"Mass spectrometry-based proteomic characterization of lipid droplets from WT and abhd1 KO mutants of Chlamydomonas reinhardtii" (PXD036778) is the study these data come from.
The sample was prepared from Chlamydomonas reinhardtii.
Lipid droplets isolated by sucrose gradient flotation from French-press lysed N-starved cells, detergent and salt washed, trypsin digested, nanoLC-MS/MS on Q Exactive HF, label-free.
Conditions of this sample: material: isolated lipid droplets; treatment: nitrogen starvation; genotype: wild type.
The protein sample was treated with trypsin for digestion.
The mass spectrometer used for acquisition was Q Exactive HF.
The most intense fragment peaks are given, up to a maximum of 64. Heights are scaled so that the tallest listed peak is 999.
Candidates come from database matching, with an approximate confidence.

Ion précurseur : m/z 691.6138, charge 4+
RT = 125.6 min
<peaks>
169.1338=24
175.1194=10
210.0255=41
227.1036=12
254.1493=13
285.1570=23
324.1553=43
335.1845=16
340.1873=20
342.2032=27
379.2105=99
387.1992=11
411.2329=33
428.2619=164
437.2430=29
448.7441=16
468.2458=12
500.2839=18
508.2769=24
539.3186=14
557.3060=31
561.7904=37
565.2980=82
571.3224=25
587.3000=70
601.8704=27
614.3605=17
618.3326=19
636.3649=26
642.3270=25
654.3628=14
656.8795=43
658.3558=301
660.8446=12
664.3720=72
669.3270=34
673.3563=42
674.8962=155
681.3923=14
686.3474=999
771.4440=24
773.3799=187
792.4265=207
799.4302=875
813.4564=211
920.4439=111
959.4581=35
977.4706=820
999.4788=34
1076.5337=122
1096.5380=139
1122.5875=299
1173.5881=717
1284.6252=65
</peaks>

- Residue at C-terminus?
  Arginine, written R.

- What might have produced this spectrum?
  #1 RTELADLPPELAGVQPVGFDTEPGVR | confident, 99%

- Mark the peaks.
  175.1194 (y1), 227.1036 (internal PE), 254.1493 (internal PVG), 285.1570 (internal GVQ), 324.1553 (internal PPE), 340.1873 (internal PEL), 387.1992 (b3), 411.2329 (y4-17), 428.2619 (y4), 437.2430 (internal LPPE), 448.7441 (b8(2+)), 468.2458 (internal PELAG), 500.2839 (b4), 508.2769 (internal PPELA), 557.3060 (y5), 561.7904 (b10(2+)), 565.2980 (internal PPELAG), 571.3224 (b5), 587.3000 (y11(2+)), 618.3326 (b11(2+)), 642.3270 (y12-18(2+)), 658.3558 (y6), 669.3270 (b6-17), 673.3563 (b13-18(2+)), 686.3474 (b6), 773.3799 (y7), 799.4302 (b7), 920.4439 (y8), 959.4581 (y9-18), 977.4706 (y9), 1076.5337 (y10), 1122.5875 (b10), 1173.5881 (y11), 1284.6252 (y12-17)

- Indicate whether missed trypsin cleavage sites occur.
  The number of missed sites is 1: after R1.

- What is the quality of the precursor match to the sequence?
  From the calculated m/z, 691.6133, an error of +0.8 ppm follows.

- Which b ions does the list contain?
  b3, b4, b5, b6, b7, b8, b10 and b11.